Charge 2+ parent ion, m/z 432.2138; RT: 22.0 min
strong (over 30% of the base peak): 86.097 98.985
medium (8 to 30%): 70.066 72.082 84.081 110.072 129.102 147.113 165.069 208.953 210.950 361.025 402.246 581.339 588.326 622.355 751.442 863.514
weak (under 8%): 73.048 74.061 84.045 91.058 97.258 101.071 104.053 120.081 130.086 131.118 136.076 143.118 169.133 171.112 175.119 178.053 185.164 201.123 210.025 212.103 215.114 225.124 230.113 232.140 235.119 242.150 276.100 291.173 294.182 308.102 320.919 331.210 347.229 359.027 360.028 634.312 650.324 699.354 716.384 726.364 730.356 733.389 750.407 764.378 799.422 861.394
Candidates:
#1 M[Oxidation]QWAVGR	0.99
Elemental formula: C37H58N12O10S; Calculated monoisotopic mass: 862.4120 Da; Error: +1.3 ppm; Intensity explained: 19%; Cleavages seen: 6 of 6; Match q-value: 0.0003
Peak annotations:
175.119 → y1 +R
232.140 → y2 +G
331.210 → y3 +V
402.246 → y4 +A
588.326 → y5 +W
716.384 → y6 +Q
276.100 → b2 +M[Oxidation]Q
215.114 → y2-NH3
699.354 → y6-NH3
212.103 → b2-CH4SO
72.082 → immonium V
84.045 → immonium Q-NH3
101.071 → immonium Q
104.053 → immonium M

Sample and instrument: Enzyme used for proteolysis: trypsin. Measurements were performed with Q Exactive Plus as the instrument.